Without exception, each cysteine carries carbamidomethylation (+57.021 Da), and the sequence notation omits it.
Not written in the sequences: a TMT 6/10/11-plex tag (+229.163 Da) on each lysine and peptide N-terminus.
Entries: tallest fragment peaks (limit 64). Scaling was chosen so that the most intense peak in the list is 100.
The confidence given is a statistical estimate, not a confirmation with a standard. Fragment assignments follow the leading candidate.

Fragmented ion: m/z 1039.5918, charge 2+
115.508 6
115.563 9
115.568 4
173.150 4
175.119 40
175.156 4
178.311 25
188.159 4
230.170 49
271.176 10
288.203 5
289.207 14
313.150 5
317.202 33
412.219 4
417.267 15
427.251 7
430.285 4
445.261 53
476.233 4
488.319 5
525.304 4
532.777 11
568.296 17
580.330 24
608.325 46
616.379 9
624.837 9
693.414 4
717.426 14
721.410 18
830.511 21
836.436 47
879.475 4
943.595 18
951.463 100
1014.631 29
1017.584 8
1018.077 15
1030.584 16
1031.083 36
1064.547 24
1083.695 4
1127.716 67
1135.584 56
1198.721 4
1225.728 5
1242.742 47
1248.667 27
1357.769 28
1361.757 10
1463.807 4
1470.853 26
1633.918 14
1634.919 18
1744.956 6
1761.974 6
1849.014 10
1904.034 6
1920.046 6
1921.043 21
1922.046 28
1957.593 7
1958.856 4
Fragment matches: 175.119 = y1, 288.203 = y2, 488.319 = y4, 616.379 = y6, 717.426 = y7, 830.511 = y8, 943.595 = y9, 1014.631 = y10, 1127.716 = y11, 1242.742 = y12, 1357.769 = y13, 1470.853 = y14, 1633.918 = y15, 1761.974 = y16, 317.202 = b1, 445.261 = b2, 608.325 = b3, 721.410 = b4, 836.436 = b5, 951.463 = b6, 1064.547 = b7, 1135.584 = b8, 1248.667 = b9, 1361.757 = b10, 271.176 = y2-NH3, 1744.956 = y16-NH3, 427.251 = b2-H2O, 289.207 = a1, 417.267 = a2, 580.330 = a3, 693.414 = a4, 1030.584 = parent-H2O++, 1031.083 = parent-NH3++, 230.170 = intact tag, 1634.919 = y15 iso1
Suggested sequence: SQYLDDIAILTGATVIR [0.99]
Mods: only the fixed ones
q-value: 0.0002
Neutral mass: 2077.169 Da

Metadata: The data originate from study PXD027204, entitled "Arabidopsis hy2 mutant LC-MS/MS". Material from Arabidopsis thaliana was analysed. Digestion enzyme: trypsin. The instrument in this experiment was Orbitrap Fusion Lumos; ions were fragmented by HCD.